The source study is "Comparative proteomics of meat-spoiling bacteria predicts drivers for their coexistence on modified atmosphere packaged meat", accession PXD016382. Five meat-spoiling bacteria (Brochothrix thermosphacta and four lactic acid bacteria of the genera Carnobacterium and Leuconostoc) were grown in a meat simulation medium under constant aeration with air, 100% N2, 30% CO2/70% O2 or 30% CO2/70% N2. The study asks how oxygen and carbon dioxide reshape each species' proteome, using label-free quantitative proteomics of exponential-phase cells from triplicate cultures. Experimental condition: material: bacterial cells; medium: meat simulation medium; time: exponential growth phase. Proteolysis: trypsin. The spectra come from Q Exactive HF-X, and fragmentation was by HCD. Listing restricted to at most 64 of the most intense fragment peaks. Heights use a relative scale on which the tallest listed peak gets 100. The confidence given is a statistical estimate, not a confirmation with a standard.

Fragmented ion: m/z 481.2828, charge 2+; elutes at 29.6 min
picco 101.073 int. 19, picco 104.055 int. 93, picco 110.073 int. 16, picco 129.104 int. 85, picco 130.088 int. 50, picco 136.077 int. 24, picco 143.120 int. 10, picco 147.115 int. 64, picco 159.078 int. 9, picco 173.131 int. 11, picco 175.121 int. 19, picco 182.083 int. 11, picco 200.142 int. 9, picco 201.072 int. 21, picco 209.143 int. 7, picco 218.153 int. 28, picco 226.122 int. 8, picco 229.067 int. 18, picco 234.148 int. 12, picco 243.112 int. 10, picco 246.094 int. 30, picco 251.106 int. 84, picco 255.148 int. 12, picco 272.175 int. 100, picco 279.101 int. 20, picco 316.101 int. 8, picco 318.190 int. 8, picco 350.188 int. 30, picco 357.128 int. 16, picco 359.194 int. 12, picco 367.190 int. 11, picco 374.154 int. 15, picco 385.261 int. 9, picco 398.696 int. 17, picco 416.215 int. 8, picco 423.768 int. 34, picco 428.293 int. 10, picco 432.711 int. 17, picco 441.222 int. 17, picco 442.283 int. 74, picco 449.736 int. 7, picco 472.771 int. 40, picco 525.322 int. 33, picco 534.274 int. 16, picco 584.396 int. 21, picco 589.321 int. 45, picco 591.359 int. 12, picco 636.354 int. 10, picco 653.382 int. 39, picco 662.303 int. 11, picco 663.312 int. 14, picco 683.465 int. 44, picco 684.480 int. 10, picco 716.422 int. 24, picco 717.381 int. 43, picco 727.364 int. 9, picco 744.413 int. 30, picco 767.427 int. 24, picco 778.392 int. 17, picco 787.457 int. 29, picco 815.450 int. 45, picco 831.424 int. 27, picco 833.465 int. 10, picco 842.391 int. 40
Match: DYVRPIAK, 99%
Theoretical neutral mass: 960.5393 Da; Matched intensity: 40%; Backbone bonds with an ion: 6 of 7; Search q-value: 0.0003; Protein match: TetR/AcrR family transcriptional regulator (C122C_1525, A0A9Q3SWI6); Protein positions: 129-136; Taxon: Leuconostoc gasicomitatum; Measured neutral mass: 960.551 Da; Order not shown by the fragments: P5-I6
Explained peaks:
129.10 y1-18
130.09 y1-17
136.08 immonium Y
147.12 y1
200.14 y2-18
218.15 y2
251.11 a2
279.10 b2
423.77 y7^2
428.29 y4
472.77 precursor-17^2
534.27 b4
584.40 y5
683.47 y6
716.42 a6
744.41 b6
787.46 a7
815.45 b7